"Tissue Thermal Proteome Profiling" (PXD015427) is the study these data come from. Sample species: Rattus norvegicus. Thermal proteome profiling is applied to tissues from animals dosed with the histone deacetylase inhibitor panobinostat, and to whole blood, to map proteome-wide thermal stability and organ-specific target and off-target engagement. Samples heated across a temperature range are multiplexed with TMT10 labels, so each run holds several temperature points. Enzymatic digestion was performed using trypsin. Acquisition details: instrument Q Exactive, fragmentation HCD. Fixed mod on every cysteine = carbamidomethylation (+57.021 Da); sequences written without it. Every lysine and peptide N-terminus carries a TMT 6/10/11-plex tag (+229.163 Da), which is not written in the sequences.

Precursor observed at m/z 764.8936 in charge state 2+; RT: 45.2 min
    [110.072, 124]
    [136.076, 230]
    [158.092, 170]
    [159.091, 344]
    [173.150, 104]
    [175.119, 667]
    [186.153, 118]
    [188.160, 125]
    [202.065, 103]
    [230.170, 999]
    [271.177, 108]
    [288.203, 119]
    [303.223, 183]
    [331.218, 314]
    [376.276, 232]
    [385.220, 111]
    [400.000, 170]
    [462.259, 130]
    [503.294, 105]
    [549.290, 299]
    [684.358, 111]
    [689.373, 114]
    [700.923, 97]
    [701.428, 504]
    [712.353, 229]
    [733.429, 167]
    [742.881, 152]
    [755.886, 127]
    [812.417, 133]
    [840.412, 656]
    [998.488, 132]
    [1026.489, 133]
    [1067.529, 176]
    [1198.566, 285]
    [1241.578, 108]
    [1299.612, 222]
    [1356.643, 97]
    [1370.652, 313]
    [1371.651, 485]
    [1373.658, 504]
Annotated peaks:
* 175.12 = y1
* 288.20 = y2
* 503.29 = y4
* 689.37 = y5
* 1067.53 = y8
* 1198.57 = y9
* 331.22 = b1
* 462.26 = b2
* 549.29 = b3
* 712.35 = b4
* 840.41 = b5
* 1026.49 = b6
* 1241.58 = b8
* 158.09 = y1-NH3
* 271.18 = y2-NH3
* 385.22 = y3-NH3
* 303.22 = a1
* 684.36 = a4
* 812.42 = a5
* 755.89 = precursor-H2O(2+)
* 136.08 = immonium Y
* 159.09 = immonium W
* 230.17 = intact tag
Leading candidate: TMSYQWTNLR
Chance of being right: 0.99
Also possible: nothing close
Mods: only the fixed ones; Chemical formula: C65[13C]4H106N17[15N]O19S; Explained intensity: 62%; Cleavages seen: 8 of 9; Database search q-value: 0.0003; Protein match: T-cell surface antigen CD2 (Cd2, P08921); Taxon: Rattus norvegicus; Order not shown by the fragments: T7-N8